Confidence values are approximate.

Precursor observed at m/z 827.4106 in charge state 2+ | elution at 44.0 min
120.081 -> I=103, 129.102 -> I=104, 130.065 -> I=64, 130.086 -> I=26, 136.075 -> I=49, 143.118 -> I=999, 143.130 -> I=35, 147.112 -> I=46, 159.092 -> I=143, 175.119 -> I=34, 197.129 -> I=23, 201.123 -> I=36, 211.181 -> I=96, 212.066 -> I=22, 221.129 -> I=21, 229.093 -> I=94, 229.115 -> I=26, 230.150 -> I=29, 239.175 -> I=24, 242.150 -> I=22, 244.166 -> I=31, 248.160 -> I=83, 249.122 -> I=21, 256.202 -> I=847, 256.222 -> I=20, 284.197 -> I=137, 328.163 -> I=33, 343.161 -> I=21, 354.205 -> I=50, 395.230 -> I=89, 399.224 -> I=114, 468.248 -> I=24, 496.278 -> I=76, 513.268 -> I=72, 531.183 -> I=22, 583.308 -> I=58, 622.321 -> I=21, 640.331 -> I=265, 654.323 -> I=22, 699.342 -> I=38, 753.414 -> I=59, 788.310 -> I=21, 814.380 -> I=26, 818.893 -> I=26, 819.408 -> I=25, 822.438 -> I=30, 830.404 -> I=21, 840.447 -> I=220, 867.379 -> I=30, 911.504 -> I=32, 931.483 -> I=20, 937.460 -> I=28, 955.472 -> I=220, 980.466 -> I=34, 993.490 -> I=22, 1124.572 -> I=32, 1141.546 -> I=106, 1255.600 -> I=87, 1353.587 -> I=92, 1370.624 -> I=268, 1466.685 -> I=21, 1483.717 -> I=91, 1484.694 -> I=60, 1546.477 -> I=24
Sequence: [Carbamidomethyl]-LLDNWDSLGSTFTK (more likely than not)
Fragment matches:
  143.118 a1+
  256.202 a2+
  1370.624 y12+
  640.331 y6+
  955.472 y9+
  840.447 y8+
  159.092 Imm-W
  284.197 b2+
  399.224 b3+
  1141.546 y10+
  129.102 y1-H2O+
  120.081 Imm-F
  1353.587 y12-NH3+
  1483.717 y13+
  395.230 y3+
  1255.600 y11+
  248.160 y2+
  496.278 y4+
  513.268 b4+
  753.414 y7+
  583.308 y5+
  147.112 y1+
  699.342 b5+
  201.123 int. SL
  822.438 y8-H2O+
  230.150 y2-H2O+
  937.460 y9-H2O+
  818.893 prec-NH3++
  814.380 b6+
  130.086 y1-NH3+
  531.183 int. DNWD
  343.161 int. LDN
  249.122 int. TF
  1466.685 y13-NH3+
  221.129 int. TF-CO
  622.321 y6-H2O+

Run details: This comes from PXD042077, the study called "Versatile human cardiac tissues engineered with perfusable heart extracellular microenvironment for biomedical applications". Sampled organism(s): Sus scrofa domesticus. Sample details: material: decellularized heart extracellular matrix hydrogel. Digested with trypsin. Acquisition: HCD on Q Exactive HF.